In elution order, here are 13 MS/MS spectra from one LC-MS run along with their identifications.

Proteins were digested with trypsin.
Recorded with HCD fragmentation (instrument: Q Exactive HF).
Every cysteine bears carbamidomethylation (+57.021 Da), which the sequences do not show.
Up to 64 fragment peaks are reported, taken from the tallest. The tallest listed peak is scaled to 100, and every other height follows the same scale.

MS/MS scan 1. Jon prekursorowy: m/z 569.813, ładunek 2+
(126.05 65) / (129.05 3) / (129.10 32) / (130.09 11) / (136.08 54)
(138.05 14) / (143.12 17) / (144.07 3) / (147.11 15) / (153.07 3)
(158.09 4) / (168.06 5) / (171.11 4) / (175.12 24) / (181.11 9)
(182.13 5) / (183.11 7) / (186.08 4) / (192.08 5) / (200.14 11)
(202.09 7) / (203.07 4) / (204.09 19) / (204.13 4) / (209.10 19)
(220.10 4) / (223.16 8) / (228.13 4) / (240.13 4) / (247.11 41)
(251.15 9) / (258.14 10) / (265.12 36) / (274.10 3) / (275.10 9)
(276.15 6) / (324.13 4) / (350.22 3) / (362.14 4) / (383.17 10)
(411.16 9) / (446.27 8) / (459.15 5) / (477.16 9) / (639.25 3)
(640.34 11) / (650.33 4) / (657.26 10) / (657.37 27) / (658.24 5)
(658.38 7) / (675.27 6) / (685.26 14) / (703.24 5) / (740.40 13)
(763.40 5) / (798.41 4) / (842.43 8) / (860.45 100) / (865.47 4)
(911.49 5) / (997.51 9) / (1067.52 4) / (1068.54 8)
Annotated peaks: y1-H2O at 129.10 | y1-NH3 at 130.09 | y1 at 147.11 | a2 at 200.14 | b2 at 228.13 | y2-NH3 at 258.14 | y5 at 640.34 | y7 at 798.41 | y8 at 911.49
Possible sequences:
- QVLGTHVEQK (90%)
Explained intensity: 13%
Measured neutral mass: 1137.611 Da
Residues whose order the peaks leave open: Q1-V2, G4-T5, H6-Q9

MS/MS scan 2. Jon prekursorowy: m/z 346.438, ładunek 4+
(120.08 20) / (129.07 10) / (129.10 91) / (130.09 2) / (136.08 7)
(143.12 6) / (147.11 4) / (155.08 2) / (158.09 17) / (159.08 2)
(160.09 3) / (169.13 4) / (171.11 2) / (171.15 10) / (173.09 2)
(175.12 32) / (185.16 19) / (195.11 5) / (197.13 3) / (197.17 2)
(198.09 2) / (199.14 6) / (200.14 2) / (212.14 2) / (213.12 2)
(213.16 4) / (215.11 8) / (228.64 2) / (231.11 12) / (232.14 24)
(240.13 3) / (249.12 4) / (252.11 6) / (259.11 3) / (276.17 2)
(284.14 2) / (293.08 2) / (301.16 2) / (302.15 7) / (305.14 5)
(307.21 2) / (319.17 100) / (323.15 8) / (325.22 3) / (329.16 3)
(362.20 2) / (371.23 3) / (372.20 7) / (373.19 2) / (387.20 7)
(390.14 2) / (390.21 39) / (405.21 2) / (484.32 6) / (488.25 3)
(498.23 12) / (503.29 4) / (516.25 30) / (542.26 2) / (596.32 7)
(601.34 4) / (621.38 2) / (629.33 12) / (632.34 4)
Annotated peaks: y1-NH3 at 158.09 | y1 at 175.12 | b2 at 252.11 | b3-H2O at 305.14 | b3 at 323.15 | y4 at 484.32 | y5 at 621.38
Possible sequences:
- HNALNPDHPVIR (90%)
Explained intensity: 13%
Measured neutral mass: 1381.723 Da
Residues whose order the peaks leave open: H1-N2, L4-D7, P9-I11

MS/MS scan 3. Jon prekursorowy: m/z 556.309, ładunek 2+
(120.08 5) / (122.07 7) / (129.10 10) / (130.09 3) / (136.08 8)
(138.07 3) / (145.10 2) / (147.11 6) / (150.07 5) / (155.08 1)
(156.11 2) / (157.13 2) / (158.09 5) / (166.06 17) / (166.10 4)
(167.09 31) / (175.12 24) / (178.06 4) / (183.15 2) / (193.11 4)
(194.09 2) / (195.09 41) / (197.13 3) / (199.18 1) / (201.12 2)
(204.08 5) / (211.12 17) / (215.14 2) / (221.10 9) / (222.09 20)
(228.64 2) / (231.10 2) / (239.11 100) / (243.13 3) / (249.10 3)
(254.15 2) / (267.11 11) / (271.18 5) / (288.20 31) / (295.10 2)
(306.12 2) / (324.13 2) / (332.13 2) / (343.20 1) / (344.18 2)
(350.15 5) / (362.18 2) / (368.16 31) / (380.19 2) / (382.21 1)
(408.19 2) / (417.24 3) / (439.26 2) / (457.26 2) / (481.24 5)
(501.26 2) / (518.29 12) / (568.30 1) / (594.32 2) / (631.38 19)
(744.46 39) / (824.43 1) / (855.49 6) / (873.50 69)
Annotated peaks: y1-NH3 at 158.09 | y1 at 175.12 | LT-H2O internal at 197.13 | a2 at 211.12 | LT internal at 215.14 | b2-H2O at 221.10 | TE internal at 231.10 | b2 at 239.11 | EL internal at 243.13 | HE-H2O internal at 249.10 | HE internal at 267.11 | y2-NH3 at 271.18 | y2 at 288.20 | LTE internal at 344.18 | b3-H2O at 350.15 | HEL-H2O internal at 362.18 | b3 at 368.16 | HEL internal at 380.19 | y3 at 417.24 | ELLT internal at 457.26 | b4 at 481.24 | y4-NH3 at 501.26 | y4 at 518.29 | b5 at 594.32 | y5 at 631.38 | y6 at 744.46 | y7-H2O at 855.49 | y7 at 873.50
Possible sequences:
- THELLTELR (99%)
Explained intensity: 67%
Measured neutral mass: 1110.603 Da
Residues whose order the peaks leave open: T1-H2

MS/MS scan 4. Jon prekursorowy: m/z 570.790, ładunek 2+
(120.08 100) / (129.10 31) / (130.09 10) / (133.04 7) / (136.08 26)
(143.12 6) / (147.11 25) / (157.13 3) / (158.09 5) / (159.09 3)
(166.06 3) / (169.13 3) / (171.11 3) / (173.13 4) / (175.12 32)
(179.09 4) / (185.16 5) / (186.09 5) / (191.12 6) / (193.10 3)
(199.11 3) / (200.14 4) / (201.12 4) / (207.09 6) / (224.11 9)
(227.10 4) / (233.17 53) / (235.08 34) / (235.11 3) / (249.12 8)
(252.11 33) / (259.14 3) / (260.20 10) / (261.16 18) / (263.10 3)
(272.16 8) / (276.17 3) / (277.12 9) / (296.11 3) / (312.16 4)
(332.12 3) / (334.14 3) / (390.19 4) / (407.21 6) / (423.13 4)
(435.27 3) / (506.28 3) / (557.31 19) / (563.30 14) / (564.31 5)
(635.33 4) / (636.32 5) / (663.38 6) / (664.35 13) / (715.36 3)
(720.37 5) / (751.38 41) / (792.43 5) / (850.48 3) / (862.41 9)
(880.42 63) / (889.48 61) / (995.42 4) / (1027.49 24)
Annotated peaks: immonium F at 120.08 | y1-NH3 at 158.09 | y1 at 175.12 | a2 at 233.17 | FE-CO internal at 249.12 | y2-NH3 at 259.14 | b2 at 261.16 | y2 at 276.17 | FE internal at 277.12 | y3 at 407.21 | y4 at 506.28 | y5 at 563.30 | y6 at 664.35 | y7 at 751.38 | y8-H2O at 862.41 | y8 at 880.42 | y9 at 1027.49
Possible sequences:
- IFESTGVMTR (99%)
Explained intensity: 49%
Measured neutral mass: 1139.565 Da
Residues whose order the peaks leave open: none

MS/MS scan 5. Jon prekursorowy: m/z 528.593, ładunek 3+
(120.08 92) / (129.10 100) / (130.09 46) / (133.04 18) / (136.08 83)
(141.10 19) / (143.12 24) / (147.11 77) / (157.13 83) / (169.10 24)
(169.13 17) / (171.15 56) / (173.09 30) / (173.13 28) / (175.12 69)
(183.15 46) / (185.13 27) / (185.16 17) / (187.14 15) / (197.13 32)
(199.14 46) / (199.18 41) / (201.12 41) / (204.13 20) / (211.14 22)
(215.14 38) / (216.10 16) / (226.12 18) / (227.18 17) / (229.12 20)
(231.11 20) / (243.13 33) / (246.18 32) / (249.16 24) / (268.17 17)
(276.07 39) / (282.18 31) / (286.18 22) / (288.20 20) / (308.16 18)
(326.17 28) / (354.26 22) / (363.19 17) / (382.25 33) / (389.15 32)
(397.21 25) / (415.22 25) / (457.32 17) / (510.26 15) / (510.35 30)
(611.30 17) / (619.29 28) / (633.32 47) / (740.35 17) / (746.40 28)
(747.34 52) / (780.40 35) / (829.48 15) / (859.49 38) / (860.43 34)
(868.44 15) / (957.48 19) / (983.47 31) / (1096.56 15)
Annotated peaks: immonium F at 120.08 | y1-H2O at 129.10 | y1-NH3 at 130.09 | immonium C(cam) at 133.04 | y1 at 147.11 | y3-H2O++ at 173.09 | y3 at 363.19 | y4 at 510.26 | y5 at 611.30 | y6 at 740.35 | y7 at 868.44 | y8 at 983.47 | y9 at 1096.56
Possible sequences:
- VCDLIDKETFSEK (99%)
Explained intensity: 24%
Measured neutral mass: 1582.757 Da
Residues whose order the peaks leave open: V1-L4, S11-E12
Likely co-fragmented peptide: VPIQWEER (2+, m/z 528.78): y1 at 175.12 | b2 at 197.13 | y4 at 619.29 | y5 at 747.34 | y6 at 860.43 | y7 at 957.48

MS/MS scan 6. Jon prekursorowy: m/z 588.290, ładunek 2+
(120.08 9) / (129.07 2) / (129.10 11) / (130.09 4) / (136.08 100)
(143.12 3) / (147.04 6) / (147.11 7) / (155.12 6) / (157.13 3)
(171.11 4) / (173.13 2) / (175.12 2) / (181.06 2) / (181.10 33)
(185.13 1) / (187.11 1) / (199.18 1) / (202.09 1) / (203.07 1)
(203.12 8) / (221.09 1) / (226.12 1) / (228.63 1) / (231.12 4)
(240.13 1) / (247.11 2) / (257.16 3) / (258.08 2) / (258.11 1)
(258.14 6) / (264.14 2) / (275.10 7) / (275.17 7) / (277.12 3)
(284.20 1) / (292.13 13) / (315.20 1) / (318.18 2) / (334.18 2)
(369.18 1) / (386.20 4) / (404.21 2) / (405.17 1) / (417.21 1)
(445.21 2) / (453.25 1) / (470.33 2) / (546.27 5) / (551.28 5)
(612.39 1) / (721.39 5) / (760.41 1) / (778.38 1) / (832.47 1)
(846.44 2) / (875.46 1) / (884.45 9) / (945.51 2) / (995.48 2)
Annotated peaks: immonium F at 120.08 | y1-H2O at 129.10 | y1-NH3 at 130.09 | immonium Y at 136.08 | GL-CO internal at 143.12 | y1 at 147.11 | GL internal at 171.11 | YG internal at 221.09 | y2-H2O at 257.16 | EQ internal at 258.11 | y2-NH3 at 258.14 | a2 at 264.14 | b2-NH3 at 275.10 | y2 at 275.17 | FE internal at 277.12 | b2 at 292.13 | GLF internal at 318.18 | YGL internal at 334.18 | y3-H2O at 386.20 | y3 at 404.21 | y4 at 551.28 | y6 at 721.39 | y7 at 884.45 | y8-NH3 at 995.48
Possible sequences:
- YQYGLFEQK (99%)
Explained intensity: 66%
Measured neutral mass: 1174.565 Da
Residues whose order the peaks leave open: Y1-Q2, G4-L5

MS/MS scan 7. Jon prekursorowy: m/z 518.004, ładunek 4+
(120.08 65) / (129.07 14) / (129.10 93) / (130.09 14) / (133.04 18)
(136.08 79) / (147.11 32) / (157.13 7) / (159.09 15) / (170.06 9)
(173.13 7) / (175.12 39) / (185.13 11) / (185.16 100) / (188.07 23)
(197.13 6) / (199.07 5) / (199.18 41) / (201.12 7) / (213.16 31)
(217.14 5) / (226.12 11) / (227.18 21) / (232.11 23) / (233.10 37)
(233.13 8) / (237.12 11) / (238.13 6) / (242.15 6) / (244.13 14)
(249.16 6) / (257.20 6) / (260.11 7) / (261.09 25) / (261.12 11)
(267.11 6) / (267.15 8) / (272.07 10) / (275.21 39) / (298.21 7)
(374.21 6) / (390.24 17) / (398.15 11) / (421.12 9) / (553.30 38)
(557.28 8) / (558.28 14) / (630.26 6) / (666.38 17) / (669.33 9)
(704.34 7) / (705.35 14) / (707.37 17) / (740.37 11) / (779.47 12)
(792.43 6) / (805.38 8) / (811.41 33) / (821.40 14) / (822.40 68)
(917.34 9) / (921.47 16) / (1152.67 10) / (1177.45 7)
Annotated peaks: y1-H2O at 129.10 | y1-NH3 at 130.09 | immonium C(cam) at 133.04 | immonium Y at 136.08 | y1 at 147.11 | a2 at 233.10 | y2-H2O at 257.20 | b2 at 261.09 | y2 at 275.21 | PYI internal at 374.21 | y3 at 390.24 | MEH internal at 398.15 | b3 at 421.12 | y4 at 553.30 | y5 at 666.38 | y6 at 779.47 | b7 at 917.34 | y9 at 1152.67 | b9 at 1177.45
Possible sequences:
- MECVMEHPYILIYDKK (99%)
Explained intensity: 38%
Measured neutral mass: 2067.987 Da
Residues whose order the peaks leave open: M1-E2, V4-H7, P8-Y9

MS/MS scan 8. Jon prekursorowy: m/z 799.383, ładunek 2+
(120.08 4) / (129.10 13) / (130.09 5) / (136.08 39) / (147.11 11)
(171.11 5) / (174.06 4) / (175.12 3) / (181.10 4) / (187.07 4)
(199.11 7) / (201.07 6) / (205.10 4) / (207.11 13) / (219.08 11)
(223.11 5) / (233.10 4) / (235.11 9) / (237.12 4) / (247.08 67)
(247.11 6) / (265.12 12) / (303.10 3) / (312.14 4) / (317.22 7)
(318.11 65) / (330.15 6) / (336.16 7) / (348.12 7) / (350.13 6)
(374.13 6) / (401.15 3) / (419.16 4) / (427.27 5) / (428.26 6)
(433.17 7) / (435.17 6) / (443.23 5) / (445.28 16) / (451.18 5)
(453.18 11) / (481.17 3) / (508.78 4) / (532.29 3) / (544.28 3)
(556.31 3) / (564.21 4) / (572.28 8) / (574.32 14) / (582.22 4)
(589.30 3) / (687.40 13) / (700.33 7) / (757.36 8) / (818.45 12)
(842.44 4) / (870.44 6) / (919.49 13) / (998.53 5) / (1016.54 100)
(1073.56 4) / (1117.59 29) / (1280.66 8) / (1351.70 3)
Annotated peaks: y1-H2O at 129.10 | y1-NH3 at 130.09 | immonium Y at 136.08 | y1 at 147.11 | GI internal at 171.11 | TP-H2O internal at 181.10 | DA internal at 187.07 | TP internal at 199.11 | TM-CO internal at 205.10 | AY-CO internal at 207.11 | a2 at 219.08 | TM internal at 233.10 | AY internal at 235.11 | YT-CO internal at 237.12 | b2 at 247.08 | YT-H2O internal at 247.11 | YT internal at 265.12 | PTM-H2O internal at 312.14 | y3 at 317.22 | b3 at 318.11 | PTM internal at 330.15 | AYT internal at 336.16 | DAY internal at 350.13 | y4-H2O at 427.27 | PTML internal at 443.23 | y4 at 445.28 | DAYT internal at 451.18 | a4 at 453.18 | b4 at 481.17 | y9++ at 508.78 | y5-H2O at 556.31 | b5-H2O at 564.21 | PTMLE internal at 572.28 | y5 at 574.32 | b5 at 582.22 | y6 at 687.40 | PTMLEQ internal at 700.33 | y7 at 818.45 | y8 at 919.49 | y9-H2O at 998.53 | y9 at 1016.54 | y10 at 1117.59 | y11 at 1280.66 | y12 at 1351.70
Possible sequences:
- MDAYTPTMLEQGIK (99%)
Explained intensity: 86%
Measured neutral mass: 1596.751 Da
Residues whose order the peaks leave open: M1-D2, G12-I13

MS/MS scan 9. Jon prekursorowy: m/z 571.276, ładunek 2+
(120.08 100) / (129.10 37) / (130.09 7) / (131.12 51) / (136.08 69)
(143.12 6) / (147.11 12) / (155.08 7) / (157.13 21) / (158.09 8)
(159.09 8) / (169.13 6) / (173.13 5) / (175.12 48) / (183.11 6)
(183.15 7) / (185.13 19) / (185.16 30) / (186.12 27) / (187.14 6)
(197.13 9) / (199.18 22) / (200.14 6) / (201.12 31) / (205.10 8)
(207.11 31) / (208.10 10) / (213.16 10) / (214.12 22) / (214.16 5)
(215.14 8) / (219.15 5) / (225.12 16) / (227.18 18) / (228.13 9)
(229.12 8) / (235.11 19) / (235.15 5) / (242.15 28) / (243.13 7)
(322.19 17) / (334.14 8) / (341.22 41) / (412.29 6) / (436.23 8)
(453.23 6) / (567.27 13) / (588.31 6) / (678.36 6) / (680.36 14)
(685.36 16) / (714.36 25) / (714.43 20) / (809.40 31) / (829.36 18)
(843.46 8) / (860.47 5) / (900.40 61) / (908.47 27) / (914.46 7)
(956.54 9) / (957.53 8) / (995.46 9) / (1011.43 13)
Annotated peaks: immonium F at 120.08 | y1-NH3 at 158.09 | y1 at 175.12 | a2 at 214.16 | b2-NH3 at 225.12 | b2 at 242.15 | y2 at 322.19 | ADF internal at 334.14 | y3 at 436.23 | y4 at 567.27 | y6 at 829.36 | y7 at 900.40 | y8-NH3 at 1011.43
Possible sequences:
- LQADFMNFR (99%)
Explained intensity: 30%
Measured neutral mass: 1140.537 Da
Residues whose order the peaks leave open: L1-Q2, D4-F5

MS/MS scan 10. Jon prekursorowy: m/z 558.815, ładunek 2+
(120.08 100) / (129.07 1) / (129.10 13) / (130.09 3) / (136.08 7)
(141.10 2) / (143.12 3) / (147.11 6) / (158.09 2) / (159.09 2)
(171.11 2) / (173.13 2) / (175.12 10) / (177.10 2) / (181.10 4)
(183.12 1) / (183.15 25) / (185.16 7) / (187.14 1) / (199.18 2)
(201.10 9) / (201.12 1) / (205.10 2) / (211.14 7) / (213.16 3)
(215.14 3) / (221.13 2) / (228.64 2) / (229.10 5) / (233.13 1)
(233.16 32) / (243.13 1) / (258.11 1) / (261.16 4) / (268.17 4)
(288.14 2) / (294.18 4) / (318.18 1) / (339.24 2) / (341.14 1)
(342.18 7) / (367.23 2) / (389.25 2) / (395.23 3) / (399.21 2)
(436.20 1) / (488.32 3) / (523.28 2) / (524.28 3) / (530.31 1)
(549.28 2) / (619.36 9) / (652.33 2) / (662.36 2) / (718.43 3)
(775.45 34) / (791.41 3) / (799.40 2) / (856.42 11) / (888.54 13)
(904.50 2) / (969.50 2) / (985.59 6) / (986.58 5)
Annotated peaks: y1-NH3 at 158.09 | y1 at 175.12 | a2 at 201.10 | b2 at 229.10 | PIG internal at 268.17 | GVM internal at 288.14 | b3 at 342.18 | PIGV internal at 367.23 | y3 at 389.25 | b4 at 399.21 | y4 at 488.32 | y5 at 619.36 | y6 at 718.43 | y7 at 775.45 | y8 at 888.54 | y9 at 985.59
Possible sequences:
- MPIGVMVTLR (99%)
Explained intensity: 28%
Measured neutral mass: 1115.615 Da
Residues whose order the peaks leave open: T8-L9
Likely co-fragmented peptide: FLGFEQTFK (2+, m/z 558.79): y1 at 147.11 | b2 at 261.16 | y2 at 294.18 | b3 at 318.18 | y3 at 395.23 | y4 at 523.28 | y5 at 652.33 | y6 at 799.40 | y7 at 856.42 | y8 at 969.50

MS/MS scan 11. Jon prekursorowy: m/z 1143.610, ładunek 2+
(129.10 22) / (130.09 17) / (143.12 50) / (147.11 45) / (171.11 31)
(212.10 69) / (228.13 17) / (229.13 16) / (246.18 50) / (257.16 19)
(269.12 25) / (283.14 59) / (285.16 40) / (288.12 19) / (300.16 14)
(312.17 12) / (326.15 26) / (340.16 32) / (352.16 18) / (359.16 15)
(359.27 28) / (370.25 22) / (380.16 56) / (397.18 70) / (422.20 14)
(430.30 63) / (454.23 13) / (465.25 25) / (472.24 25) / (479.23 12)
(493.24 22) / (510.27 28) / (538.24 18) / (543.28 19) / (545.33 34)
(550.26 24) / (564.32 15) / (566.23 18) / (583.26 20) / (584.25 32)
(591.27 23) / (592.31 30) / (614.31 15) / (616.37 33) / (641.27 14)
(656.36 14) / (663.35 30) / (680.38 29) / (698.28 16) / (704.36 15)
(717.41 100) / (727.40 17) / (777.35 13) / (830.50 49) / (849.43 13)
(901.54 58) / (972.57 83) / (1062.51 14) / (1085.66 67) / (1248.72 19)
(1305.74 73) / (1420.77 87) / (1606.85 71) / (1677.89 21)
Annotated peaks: y1-H2O at 129.10 | y1-NH3 at 130.09 | a2 at 143.12 | y1 at 147.11 | b2 at 171.11 | PN internal at 212.10 | IGG internal at 228.13 | y2 at 246.18 | GPN internal at 269.12 | PNA internal at 283.14 | TAD internal at 288.12 | GGPN internal at 326.15 | GPNA internal at 340.16 | TADA internal at 359.16 | y3 at 359.27 | y4 at 430.30 | y5 at 545.33 | PNAWD internal at 584.25 | b7-NH3 at 592.31 | y6 at 616.37 | PNAWDG internal at 641.27 | b8-NH3 at 663.35 | y7 at 717.41 | y8 at 830.50 | b9-NH3 at 849.43 | y9 at 901.54 | y10 at 972.57 | y11 at 1085.66 | y12 at 1248.72 | y13 at 1305.74 | y14 at 1420.77 | y15 at 1606.85 | y16 at 1677.89
Possible sequences:
- GIIGGPNAWDGYLAAITADALVK (99%)
Explained intensity: 67%
Measured neutral mass: 2285.205 Da
Residues whose order the peaks leave open: G1-I2, I3-N7

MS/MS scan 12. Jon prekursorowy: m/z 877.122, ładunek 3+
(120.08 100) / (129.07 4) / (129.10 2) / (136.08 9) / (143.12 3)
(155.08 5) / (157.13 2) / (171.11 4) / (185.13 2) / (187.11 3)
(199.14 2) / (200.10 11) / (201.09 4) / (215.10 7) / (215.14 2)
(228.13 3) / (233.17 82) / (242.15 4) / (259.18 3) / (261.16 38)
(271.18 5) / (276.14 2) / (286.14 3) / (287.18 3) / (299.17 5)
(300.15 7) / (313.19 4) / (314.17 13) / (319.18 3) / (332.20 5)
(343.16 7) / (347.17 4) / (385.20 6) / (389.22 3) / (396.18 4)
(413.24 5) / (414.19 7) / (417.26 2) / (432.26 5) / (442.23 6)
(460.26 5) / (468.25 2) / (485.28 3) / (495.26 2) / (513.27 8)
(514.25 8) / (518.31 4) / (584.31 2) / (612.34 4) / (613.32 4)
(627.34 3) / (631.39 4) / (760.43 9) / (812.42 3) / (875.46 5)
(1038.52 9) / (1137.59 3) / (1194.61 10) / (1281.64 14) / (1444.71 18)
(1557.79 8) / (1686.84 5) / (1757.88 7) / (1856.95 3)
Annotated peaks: immonium F at 120.08 | AG internal at 129.07 | y1-H2O at 129.10 | immonium Y at 136.08 | AV-CO internal at 143.12 | LA-CO internal at 157.13 | AV internal at 171.11 | LA internal at 185.13 | VD-CO internal at 187.11 | VV internal at 199.14 | AGA internal at 200.10 | AE internal at 201.09 | VD internal at 215.10 | LT internal at 215.14 | GAV internal at 228.13 | a2 at 233.17 | LAG internal at 242.15 | b2 at 261.16 | AVD internal at 286.14 | AGAV internal at 299.17 | VAE internal at 300.15 | LAGA internal at 313.19 | VDV internal at 314.17 | b3 at 332.20 | GAVD internal at 343.16 | b4 at 389.22 | VDVV internal at 413.24 | y3 at 417.26 | a5 at 432.26 | b5 at 460.26 | y4 at 518.31 | y5 at 631.39 | y6 at 760.43 | y7 at 875.46 | y8 at 1038.52 | y9 at 1137.59 | y10 at 1194.61 | y11 at 1281.64 | y12 at 1444.71 | y13 at 1557.79 | y14 at 1686.84 | y15 at 1757.88 | y16 at 1856.95
Possible sequences:
- FLAGAVDVVAEIYSGVYDELTNRK (99%)
Explained intensity: 84%
Measured neutral mass: 2628.344 Da
Residues whose order the peaks leave open: F1-L2, V6-V8, N22-K24

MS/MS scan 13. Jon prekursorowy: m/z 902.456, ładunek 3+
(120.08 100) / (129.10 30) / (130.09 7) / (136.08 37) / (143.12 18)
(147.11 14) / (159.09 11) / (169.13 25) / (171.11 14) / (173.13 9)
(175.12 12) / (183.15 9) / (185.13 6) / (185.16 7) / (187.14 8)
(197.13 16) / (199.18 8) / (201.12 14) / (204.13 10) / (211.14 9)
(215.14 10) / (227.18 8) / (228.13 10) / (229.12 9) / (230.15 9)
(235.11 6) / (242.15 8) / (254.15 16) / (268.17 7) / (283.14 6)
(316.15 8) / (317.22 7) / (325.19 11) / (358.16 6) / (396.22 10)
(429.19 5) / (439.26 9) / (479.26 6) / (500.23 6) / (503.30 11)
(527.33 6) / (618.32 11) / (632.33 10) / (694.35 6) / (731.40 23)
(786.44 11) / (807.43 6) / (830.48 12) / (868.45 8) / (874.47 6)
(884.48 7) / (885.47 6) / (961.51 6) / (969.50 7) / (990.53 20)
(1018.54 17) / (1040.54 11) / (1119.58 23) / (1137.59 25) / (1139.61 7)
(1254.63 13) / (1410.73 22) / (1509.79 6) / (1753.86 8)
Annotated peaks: a2 at 143.12 | b2 at 171.11 | y1 at 175.12 | b4 at 429.19 | b5 at 500.23 | y4 at 503.30 | y5 at 618.32 | y6 at 731.40 | y7 at 830.48 | y8 at 961.51 | y9 at 1018.54 | y10 at 1119.58
Possible sequences:
- AVEEAGADAISMINTLTGMVIDINTR (90%)
Explained intensity: 20%
Measured neutral mass: 2704.346 Da
Residues whose order the peaks leave open: A1-V2, G6-L16, I23-T25